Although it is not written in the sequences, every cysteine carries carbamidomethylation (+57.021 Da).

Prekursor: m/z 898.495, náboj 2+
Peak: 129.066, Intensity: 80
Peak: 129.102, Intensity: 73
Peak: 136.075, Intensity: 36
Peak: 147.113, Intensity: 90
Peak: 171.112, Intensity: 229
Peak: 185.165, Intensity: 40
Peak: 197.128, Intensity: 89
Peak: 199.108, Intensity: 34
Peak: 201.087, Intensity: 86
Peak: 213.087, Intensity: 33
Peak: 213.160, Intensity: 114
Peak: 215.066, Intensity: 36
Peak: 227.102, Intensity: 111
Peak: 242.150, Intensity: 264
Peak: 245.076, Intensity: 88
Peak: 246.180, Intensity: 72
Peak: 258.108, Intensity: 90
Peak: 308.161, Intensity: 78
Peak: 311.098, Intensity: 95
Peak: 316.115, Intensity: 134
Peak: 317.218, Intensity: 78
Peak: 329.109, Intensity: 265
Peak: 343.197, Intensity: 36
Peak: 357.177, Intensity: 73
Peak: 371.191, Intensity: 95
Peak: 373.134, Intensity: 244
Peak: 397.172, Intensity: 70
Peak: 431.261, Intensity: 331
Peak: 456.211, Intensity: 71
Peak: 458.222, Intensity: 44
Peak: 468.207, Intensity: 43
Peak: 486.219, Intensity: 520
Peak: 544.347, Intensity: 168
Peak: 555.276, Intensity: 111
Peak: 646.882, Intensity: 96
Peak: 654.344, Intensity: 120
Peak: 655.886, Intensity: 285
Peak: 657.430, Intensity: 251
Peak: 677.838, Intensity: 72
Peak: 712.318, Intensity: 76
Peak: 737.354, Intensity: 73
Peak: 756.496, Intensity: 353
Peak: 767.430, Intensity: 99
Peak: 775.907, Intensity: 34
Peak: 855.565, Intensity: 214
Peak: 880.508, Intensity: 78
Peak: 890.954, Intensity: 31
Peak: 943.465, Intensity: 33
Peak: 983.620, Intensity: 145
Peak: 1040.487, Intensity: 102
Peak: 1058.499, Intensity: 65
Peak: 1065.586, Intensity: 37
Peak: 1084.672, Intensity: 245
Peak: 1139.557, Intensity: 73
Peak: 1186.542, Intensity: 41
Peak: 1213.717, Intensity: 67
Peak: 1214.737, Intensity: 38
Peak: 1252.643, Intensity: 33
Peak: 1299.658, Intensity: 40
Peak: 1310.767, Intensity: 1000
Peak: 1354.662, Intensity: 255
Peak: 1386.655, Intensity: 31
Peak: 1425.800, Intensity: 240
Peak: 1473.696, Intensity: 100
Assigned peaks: 147.113 y1 +K | 246.180 y2 +V | 317.218 y3 +A | 431.261 y4 +N | 544.347 y5 +I | 657.430 y6 +L | 756.496 y7 +V | 855.565 y8 +V | 983.620 y9 +Q | 1084.672 y10 +T | 1213.717 y11 +E | 1310.767 y12 +P | 655.886 y12++ | 1425.800 y13 +D | 171.112 b2 +LG | 242.150 b3 +A | 371.191 b4 +E | 486.219 b5 +D | 712.318 b7 +PE | 1040.487 b10 +TQV | 1139.557 b11 +V | 1252.643 b12 +L | 129.102 y1-H2O | 646.882 y12-H2O++ | 468.207 b5-H2O | 343.197 a4 | 458.222 a5 | 129.066 internal GA | 185.165 internal VL-CO | 199.108 internal PE-CO | 201.087 internal AE | 213.087 internal DP | 213.160 internal VL | 227.102 internal PE | 245.076 internal ED | 258.108 internal GAE | 316.115 internal AED | 373.134 internal GAED | 456.211 internal PETQ | 555.276 internal PETQV | 654.344 internal PETQVV
Interpretation: LGAEDPETQVVLINAVK, probability 99%
Modifications: none
Chemical formula: C79H134N20O27
Calculated mass: 1794.9727 Da
Explained intensity: 79%
Cleavages seen: 15 of 16

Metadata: The material is from Homo sapiens. Conditions of this sample: material: peripheral blood mononuclear cell nuclear extract; treatment: none (nuclear proteome); extract: nuclear extract, FASP digest; method: label-free, SAX fractionation; fraction: SAX pH 8. The fragmentation method was HCD.